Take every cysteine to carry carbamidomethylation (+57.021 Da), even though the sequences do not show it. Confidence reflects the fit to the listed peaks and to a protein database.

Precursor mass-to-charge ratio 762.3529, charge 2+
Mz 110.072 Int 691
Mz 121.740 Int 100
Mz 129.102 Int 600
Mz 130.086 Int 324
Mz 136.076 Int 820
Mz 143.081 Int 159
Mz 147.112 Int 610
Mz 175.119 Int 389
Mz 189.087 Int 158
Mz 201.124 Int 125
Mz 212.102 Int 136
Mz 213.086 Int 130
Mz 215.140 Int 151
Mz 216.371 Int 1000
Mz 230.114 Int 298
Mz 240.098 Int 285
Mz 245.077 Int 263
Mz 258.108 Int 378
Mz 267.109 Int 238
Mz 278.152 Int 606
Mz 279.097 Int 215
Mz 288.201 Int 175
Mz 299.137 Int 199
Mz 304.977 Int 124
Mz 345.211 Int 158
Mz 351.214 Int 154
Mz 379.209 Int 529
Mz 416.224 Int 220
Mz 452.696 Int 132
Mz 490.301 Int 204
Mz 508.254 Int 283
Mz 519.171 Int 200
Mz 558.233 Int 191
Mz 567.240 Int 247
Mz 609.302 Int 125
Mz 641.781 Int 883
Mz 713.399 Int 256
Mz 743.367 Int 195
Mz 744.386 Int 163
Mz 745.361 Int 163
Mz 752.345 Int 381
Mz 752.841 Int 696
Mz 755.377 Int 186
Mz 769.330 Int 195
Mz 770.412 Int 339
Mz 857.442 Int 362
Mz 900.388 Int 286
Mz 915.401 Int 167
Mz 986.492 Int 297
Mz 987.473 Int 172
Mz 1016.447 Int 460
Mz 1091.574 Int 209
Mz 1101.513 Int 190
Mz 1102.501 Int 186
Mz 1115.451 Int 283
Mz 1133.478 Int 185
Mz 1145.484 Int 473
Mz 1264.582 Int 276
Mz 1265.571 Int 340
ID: AGIHETCYNSIMK
Estimated confidence: 0.99
Modifications: only the fixed ones
Precursor mass error: +0.3 ppm
Matched intensity: 47%
Cleavages seen: 8 of 12
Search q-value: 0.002
Assigned peaks:
ion	m/z
y1	147.11
y2	278.15
y6	755.38
y7	915.40
y8	1016.45
y9	1145.48
y10++	641.78
b4	379.21
b5	508.25
b6	609.30
b7	769.33
b10	1133.48
b10++	567.24
y1-H2O	129.10
y1-NH3	130.09
b10-H2O	1115.45
b10-H2O++	558.23
a4	351.21
internal-SI	201.12
internal-HE	267.11
imm H	110.07
imm Y	136.08

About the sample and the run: The sample was digested using trypsin. MS/MS on Q Exactive HF-X, fragmentation by HCD.